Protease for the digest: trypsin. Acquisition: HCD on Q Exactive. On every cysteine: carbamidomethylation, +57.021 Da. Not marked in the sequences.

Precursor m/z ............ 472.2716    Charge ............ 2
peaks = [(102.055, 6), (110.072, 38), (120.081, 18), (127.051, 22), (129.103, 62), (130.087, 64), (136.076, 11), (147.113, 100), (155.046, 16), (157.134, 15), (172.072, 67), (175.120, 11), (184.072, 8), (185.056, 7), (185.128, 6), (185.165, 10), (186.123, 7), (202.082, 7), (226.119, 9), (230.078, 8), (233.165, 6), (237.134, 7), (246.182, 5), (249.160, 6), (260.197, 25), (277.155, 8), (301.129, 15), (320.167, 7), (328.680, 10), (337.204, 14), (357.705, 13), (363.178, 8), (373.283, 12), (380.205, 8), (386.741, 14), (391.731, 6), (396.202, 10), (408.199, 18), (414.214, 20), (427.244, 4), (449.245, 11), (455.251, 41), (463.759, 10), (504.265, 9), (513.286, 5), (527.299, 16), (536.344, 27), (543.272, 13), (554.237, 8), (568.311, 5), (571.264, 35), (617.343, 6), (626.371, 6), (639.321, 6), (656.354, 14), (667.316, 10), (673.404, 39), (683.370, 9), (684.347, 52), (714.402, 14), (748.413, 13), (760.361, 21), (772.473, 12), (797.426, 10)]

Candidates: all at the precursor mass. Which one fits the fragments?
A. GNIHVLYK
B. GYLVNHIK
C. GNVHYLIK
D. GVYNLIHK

Option C, GNVHYLIK. The number of matched b and y ions is 5 for A, 4 for B, 13 for C and 3 for D.

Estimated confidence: confident
Peak assignments:
147.113,y1
172.072,b2
130.087,y1-NH3
129.103,y1-H2O
684.347,b6
673.404,y5
110.072,immonium H
571.264,b5
536.344,y4
260.197,y2
414.214,internal HYL
408.199,b4
527.299,internal HYLI
155.046,b2-NH3
301.129,internal HY
337.204,y5^2
386.741,y6^2
656.354,a6
543.272,a5
373.283,y3
772.473,y6
136.076,immonium Y
797.426,b7
463.759,precursor-NH3^2
667.316,b6-NH3
380.205,a4
277.155,internal YL
554.237,b5-NH3
237.134,internal VH
249.160,internal YL-CO
513.286,internal VHYL